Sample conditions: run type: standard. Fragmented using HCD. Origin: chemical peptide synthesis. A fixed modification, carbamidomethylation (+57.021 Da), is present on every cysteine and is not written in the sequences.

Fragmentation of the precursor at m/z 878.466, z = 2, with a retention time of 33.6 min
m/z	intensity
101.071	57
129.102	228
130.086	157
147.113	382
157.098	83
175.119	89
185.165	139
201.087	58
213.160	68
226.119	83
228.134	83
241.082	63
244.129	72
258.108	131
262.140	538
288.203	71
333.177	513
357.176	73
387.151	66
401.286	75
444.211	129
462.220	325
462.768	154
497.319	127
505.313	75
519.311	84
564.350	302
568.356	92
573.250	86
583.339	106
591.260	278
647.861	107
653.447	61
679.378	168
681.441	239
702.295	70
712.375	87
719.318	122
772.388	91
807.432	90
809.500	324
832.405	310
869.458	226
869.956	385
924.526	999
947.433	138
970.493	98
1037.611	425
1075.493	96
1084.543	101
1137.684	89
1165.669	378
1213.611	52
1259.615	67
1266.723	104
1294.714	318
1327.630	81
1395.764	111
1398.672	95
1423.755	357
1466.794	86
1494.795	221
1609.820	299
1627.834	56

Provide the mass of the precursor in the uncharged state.
Neutral mass: 1754.917 Da; formula: (m/z − 1.00728) × 2.

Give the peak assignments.
147.11  y1
262.14  y2
333.18  y3
462.22  y4
591.26  y5
719.32  y6
832.41  y7
947.43  y8
1075.49  y9
1259.62  y11
772.39  y13++
213.16  b2
497.32  b4
568.36  b5
681.44  b6
809.50  b7
924.53  b8
462.77  b8++
1037.61  b9
519.31  b9++
1165.67  b10
583.34  b10++
1294.71  b11
647.86  b11++
1423.76  b12
712.38  b12++
1494.80  b13
1609.82  b14
129.10  y1-H2O
130.09  y1-NH3
244.13  y2-H2O
444.21  y4-H2O
573.25  y5-H2O
702.30  y6-NH3
185.17  a2
653.45  a6
1266.72  a11
1395.76  a12
1466.79  a13
869.46  precursor-H2O++
869.96  precursor-NH3++
201.09  internal-EA
228.13  internal-VQ
258.11  internal-QE
357.18  internal-LQD
387.15  internal-QEE
101.07  Q immonium

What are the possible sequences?
1) LVQRALQDLQEEADK [99%]

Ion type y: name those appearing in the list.
y1, y2, y3, y4, y5, y6, y7, y8, y9, y11 and y13.

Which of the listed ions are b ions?
b2, b4, b5, b6, b7, b8, b9, b10, b11, b12, b13 and b14.